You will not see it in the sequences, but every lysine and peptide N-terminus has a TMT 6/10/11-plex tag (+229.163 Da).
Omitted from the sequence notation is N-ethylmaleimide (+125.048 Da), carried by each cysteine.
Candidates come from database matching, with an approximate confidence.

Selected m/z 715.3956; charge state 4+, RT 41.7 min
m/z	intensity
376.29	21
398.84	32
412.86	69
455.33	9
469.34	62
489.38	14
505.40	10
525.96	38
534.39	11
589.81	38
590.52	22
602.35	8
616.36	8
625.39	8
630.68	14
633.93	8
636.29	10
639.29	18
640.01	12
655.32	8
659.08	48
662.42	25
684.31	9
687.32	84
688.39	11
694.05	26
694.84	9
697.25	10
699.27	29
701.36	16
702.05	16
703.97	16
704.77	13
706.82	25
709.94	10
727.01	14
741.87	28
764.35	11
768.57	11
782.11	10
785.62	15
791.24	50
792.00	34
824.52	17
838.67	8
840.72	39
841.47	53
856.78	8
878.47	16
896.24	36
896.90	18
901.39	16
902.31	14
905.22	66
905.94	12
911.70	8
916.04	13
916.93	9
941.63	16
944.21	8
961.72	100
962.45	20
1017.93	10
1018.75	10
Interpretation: TIQDHLLQVEESKDQMEK
How sure: firm
PTMs: only the fixed ones
Monoisotopic mass: 2857.5464 Da
Mass error: +2.4 ppm
Intensity explained: 45%
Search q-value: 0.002
Protein match: Nucleoprotein TPR (Tpr, F6ZDS4)
Residues: 397-414
Protein's organism: Mus musculus
Neutral mass: 2857.553 Da
Order not shown by the fragments: T1-D4, S12-D14
Fragment ions:
ion	m/z
y1	376.29
b5(2+)	412.86
b6(2+)	469.34
y2	505.40
b7(2+)	525.96
b8(2+)	589.81
y3	636.29
b4	687.32
b4 isotope	688.39
b10(2+)	703.97
y4	764.35
b11(2+)	768.57
y9(2+)	791.24
b5	824.52
y10(2+)	840.72
y11(2+)	905.22
y12(2+)	961.72

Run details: Sample: Mus musculus. Proteins were digested with trypsin. For these measurements the instrument was LTQ Orbitrap Velos and fragmentation was done by CID. Expect fragment mass errors of up to 0.5 m/z.